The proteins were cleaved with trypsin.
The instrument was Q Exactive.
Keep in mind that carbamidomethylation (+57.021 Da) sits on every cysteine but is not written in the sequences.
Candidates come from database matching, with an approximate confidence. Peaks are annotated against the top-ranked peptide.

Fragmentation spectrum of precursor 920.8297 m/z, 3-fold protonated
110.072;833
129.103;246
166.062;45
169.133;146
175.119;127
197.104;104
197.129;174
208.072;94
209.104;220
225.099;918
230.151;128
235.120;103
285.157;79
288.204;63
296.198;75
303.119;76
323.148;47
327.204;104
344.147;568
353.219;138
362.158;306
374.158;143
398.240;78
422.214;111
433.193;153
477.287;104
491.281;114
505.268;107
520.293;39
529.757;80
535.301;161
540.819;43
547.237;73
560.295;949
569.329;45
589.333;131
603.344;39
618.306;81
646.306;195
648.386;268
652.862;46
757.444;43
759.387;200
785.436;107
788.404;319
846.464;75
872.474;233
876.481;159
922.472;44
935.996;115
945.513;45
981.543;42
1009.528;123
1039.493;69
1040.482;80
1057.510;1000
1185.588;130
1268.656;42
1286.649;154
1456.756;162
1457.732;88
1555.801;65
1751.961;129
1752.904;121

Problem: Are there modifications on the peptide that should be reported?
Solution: None.

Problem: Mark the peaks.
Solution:
175.119 y1
560.295 y4
788.404 y6
1057.510 y9
1185.588 y10
1286.649 y11
1456.756 y13
1555.801 y14
1751.961 y16
876.481 y16++
225.099 b2
362.158 b3
433.193 b4
547.237 b5
646.306 b6
759.387 b7
872.474 b8
1009.528 b9
505.268 b9++
652.862 b12++
1039.493 y9-H2O
1040.482 y9-NH3
1268.656 y11-H2O
935.996 y17-H2O++
344.147 b3-H2O
197.104 a2
981.543 a9
169.133 internal-PV-CO
197.129 internal-PV
209.104 internal-HA
230.151 internal-TK
235.120 internal-HP
285.157 internal-ANV
296.198 internal-PVV
323.148 internal-HAN
327.204 internal-NVL
353.219 internal-PVVG
398.240 internal-ANVL
422.214 internal-HANV
110.072 immonium H

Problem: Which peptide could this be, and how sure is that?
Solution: {"SHHANVLIHPVVGLTKPGDIDHFTR": "99%"}

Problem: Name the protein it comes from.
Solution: Sulfate adenylyltransferase (cys-11, Q7SE75), residues 216 to 240.